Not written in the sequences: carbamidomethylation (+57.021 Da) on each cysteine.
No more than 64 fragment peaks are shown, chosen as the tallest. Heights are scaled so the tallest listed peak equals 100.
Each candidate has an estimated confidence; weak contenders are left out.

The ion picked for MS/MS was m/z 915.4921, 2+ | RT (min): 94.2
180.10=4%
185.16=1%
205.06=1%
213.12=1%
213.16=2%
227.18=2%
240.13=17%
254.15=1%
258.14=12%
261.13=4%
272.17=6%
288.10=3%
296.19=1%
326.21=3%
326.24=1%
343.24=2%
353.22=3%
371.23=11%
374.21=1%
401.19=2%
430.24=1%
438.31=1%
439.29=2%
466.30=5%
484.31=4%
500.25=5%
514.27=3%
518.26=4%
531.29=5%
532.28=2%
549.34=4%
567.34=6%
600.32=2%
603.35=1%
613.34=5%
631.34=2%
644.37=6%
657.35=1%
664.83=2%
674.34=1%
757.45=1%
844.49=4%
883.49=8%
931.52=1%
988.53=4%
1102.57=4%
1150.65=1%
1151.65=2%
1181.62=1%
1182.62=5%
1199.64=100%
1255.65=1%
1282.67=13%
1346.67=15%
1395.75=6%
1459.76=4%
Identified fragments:
y2 +PR 272.17
y4 +SA 430.24
y5 +T 531.29
y6 +I 644.37
y7 +I 757.45
y8 +S 844.49
y9 +S 931.52
y10 +G 988.53
y11 +N 1102.57
y12 +P 1199.64
y12++ 600.32
y13 +M(+15.99) 1346.67
y14 +L 1459.76
b3 +GTV 258.14
b4 +L 371.23
b5 +L 484.31
b6 +M(+15.99) 631.34
y5-NH3 514.27
y12-H2O 1181.62
y12-NH3 1182.62
y13-H2O++ 664.83
y14-CH4SO 1395.75
b3-H2O 240.13
b4-H2O 353.22
b5-H2O 466.30
b6-CH4SO 567.34
b6-H2O 613.34
b13-NH3 1282.67
a6 603.35
parent-CH4SO++ 883.49
internal VL-CO 185.16
internal VL 213.16
internal LL 227.18
internal LM(+15.99) 261.13
internal VLL 326.24
internal LLM(+15.99) 374.21
Peptide candidates:
#1 GTVLLM(+15.99)PNGSSIITSAPR	99%
Elemental formula: C78H136N22O26S
Theoretical neutral mass: 1828.9717 Da
Precursor mass error: -1.1 ppm
Share of listed intensity explained: 87%
Bonds covered: 13 of 17
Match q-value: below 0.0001
Protein: Peptidase M24 domain-containing protein (CHLRE_13g604650v5, A8JAW4)
Location: 327-344
Protein's organism: Chlamydomonas reinhardtii
Residues whose order the peaks leave open: G1-V3, S15-A16, P17-R18

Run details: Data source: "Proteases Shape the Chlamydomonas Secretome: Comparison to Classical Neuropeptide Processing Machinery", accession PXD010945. Sampled organism(s): Chlamydomonas reinhardtii. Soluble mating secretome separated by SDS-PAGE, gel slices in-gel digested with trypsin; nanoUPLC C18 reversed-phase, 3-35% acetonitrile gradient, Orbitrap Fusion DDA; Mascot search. The sample: material: soluble secretome of mating gametes; extract: SDS-PAGE gel slice, tryptic digest. Digestion was done with trypsin. The mass spectrometer used for acquisition was Orbitrap Fusion.